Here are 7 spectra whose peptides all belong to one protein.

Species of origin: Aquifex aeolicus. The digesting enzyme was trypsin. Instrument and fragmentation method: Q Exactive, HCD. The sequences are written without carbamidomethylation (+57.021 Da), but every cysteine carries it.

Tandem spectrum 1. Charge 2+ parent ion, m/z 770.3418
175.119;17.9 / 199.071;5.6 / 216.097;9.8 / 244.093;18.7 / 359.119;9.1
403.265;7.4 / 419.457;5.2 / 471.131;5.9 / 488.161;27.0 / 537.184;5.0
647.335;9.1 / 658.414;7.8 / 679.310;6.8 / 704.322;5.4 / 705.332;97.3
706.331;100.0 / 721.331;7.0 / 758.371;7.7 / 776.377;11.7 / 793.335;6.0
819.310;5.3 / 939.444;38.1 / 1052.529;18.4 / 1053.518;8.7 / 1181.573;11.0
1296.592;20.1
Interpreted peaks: 403.265 y(3) | 647.335 y(5) | 776.377 y(6) | 939.444 y(7) | 1052.529 y(8) | 1181.573 y(9) | 1296.592 y(10) | 244.093 b(2) | 359.119 b(3) | 488.161 b(4) | 758.371 y(6)-H2O | 704.322 y(11)-H2O(2+) | 471.131 b(4)-NH3 | 216.097 a(2) | 537.184 YEED internal
Match: NEDEIYEEDKQK
Reliability: high, 99%

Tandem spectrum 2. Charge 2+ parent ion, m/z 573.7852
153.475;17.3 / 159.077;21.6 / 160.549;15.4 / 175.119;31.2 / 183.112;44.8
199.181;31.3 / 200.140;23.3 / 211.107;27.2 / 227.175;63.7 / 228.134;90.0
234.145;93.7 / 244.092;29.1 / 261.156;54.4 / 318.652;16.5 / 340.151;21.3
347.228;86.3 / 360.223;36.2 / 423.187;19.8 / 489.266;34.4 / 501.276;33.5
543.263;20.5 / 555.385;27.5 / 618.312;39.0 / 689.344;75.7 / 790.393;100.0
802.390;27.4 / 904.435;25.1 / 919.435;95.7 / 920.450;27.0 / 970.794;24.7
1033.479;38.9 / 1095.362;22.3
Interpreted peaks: 261.156 y(2) | 360.223 y(3) | 489.266 y(4) | 618.312 y(5) | 689.344 y(6) | 790.393 y(7) | 919.435 y(8) | 1033.479 y(9) | 228.134 b(2) | 211.107 b(2)-NH3 | 340.151 b(3)-NH3 | 200.140 a(2) | 244.092 NE internal
Match: LNETAEEVNK
Reliability: high, 99%

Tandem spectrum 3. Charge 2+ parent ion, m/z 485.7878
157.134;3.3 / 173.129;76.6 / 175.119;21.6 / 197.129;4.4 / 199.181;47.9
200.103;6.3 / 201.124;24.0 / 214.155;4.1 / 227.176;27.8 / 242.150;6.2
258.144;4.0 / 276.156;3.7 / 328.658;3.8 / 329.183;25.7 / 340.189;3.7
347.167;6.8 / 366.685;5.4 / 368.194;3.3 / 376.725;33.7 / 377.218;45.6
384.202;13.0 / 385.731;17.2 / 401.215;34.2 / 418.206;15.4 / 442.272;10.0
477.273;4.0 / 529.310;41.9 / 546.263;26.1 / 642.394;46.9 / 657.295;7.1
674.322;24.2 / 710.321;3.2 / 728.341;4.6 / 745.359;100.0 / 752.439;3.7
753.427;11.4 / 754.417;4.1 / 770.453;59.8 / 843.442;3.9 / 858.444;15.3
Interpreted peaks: 175.119 y(1) | 401.215 y(3) | 529.310 y(4) | 642.394 y(5) | 770.453 y(6) | 385.731 y(6)(2+) | 201.124 b(2) | 329.183 b(3) | 442.272 b(4) | 752.439 y(6)-H2O | 753.427 y(6)-NH3 | 376.725 y(6)-H2O(2+) | 377.218 y(6)-NH3(2+) | 173.129 a(2) | 477.273 precursor-NH3(2+) | 214.155 IQ-CO internal | 242.150 IQ internal
Match: SIQIKPER
Reliability: high, 99%
Looks chimeric with: LLAQQAGDR, charge 2, m/z 486.27; its peaks: 227.176 b(2) | 347.167 y(3) | 418.206 y(4) | 546.263 y(5) | 674.322 y(6) | 745.359 y(7) | 858.444 y(8)

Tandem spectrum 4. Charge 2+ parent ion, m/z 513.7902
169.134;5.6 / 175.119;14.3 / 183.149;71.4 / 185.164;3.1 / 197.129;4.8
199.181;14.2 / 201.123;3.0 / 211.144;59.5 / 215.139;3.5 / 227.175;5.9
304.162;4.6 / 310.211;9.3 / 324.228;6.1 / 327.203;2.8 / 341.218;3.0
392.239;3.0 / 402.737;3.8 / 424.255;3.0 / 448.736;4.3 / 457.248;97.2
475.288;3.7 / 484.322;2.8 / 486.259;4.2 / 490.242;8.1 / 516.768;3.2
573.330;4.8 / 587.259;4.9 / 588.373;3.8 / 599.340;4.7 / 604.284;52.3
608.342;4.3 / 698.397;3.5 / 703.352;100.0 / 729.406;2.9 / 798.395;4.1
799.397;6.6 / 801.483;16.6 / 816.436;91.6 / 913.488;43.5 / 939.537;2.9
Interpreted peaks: 175.119 y(1) | 304.162 y(2) | 490.242 y(3) | 604.284 y(4) | 703.352 y(5) | 816.436 y(6) | 913.488 y(7) | 457.248 y(7)(2+) | 211.144 b(2) | 324.228 b(3) | 587.259 y(4)-NH3 | 448.736 y(7)-NH3(2+) | 183.149 a(2) | 310.211 PLV internal | 327.203 LVN internal | 424.255 PLVN internal
Match: LPLVNWER
Reliability: high, 99%

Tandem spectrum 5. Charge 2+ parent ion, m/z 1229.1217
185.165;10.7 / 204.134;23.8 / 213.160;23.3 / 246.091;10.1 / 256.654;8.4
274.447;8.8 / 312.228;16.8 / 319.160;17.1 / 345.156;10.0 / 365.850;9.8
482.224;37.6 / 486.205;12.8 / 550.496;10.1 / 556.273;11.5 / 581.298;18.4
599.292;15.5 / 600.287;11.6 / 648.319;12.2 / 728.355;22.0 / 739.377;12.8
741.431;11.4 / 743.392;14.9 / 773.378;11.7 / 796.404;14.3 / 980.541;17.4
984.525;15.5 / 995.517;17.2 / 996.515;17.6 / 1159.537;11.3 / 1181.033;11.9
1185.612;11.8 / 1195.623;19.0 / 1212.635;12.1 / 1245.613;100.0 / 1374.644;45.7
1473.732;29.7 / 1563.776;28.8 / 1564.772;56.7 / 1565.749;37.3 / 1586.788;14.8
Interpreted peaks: 204.134 y(2) | 319.160 y(3) | 482.224 y(4) | 581.298 y(5) | 728.355 y(6) | 1245.613 y(11) | 1374.644 y(12) | 1473.732 y(13) | 1586.788 y(14) | 213.160 b(2) | 312.228 b(3) | 984.525 b(9) | 1212.635 b(11) | 1195.623 b(11)-NH3 | 185.165 a(2)
Match: IVVMGNEQLVEPGSYLFVYDGK
Reliability: high, 99%

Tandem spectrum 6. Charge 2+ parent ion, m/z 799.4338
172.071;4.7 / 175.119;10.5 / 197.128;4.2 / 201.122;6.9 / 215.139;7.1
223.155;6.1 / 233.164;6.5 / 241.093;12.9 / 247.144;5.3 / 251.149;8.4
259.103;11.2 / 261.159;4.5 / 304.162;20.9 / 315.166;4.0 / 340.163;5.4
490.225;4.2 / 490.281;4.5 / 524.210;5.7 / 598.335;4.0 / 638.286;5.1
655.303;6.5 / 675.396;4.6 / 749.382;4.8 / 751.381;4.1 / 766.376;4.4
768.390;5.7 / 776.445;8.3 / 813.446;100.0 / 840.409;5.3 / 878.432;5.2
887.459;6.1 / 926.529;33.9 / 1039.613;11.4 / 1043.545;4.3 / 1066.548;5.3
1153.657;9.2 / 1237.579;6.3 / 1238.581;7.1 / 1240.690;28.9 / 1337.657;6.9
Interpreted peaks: 175.119 y(1) | 304.162 y(2) | 490.225 y(4) | 813.446 y(7) | 926.529 y(8) | 1039.613 y(9) | 1153.657 y(10) | 1240.690 y(11) | 172.071 b(2) | 259.103 b(3) | 241.093 b(3)-H2O | 340.163 b(4)-H2O | 655.303 b(7)-NH3 | 768.390 b(8)-NH3 | 315.166 SNL internal
Match: GNSVSNLIPIIADER
Reliability: high, 99%

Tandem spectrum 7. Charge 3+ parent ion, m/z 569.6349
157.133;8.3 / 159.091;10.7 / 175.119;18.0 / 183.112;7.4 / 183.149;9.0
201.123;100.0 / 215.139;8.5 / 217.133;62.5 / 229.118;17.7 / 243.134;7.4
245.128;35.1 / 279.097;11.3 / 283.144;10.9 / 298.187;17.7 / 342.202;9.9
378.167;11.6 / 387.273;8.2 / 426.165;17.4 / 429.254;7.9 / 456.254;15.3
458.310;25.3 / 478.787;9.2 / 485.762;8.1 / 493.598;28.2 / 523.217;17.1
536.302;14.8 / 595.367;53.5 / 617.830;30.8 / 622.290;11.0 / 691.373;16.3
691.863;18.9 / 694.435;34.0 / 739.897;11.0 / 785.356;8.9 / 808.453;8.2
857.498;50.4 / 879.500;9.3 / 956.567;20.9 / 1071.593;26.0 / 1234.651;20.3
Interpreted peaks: 175.119 y(1) | 387.273 y(3) | 458.310 y(4) | 595.367 y(5) | 298.187 y(5)(2+) | 694.435 y(6) | 857.498 y(7) | 429.254 y(7)(2+) | 956.567 y(8) | 478.787 y(8)(2+) | 1071.593 y(9) | 536.302 y(9)(2+) | 1234.651 y(10) | 617.830 y(10)(2+) | 691.373 y(11)(2+) | 739.897 y(12)(2+) | 493.598 y(12)(3+) | 229.118 b(2) | 201.123 a(2) | 217.133 PF-CO internal | 245.128 PF internal | 279.097 YD internal | 378.167 YDV internal | 426.165 FYD internal | 523.217 PFYD internal | 622.290 PFYDV internal
Match: DIPFYDVYVHALVR
Reliability: high, 99%

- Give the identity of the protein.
  Valine--tRNA ligase (valS, O67411).

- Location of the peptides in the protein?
  LPLVNWER (251-258), GNSVSNLIPIIADER (263-277), IVVMGNEQLVEPGSYLFVYDGK (485-506), SIQIKPER (537-544), DIPFYDVYVHALVR (781-794), LNETAEEVNK (890-899), NEDEIYEEDKQK (1002-1013).

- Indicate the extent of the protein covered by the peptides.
  Sequence coverage: 89/1165 residues, 8%.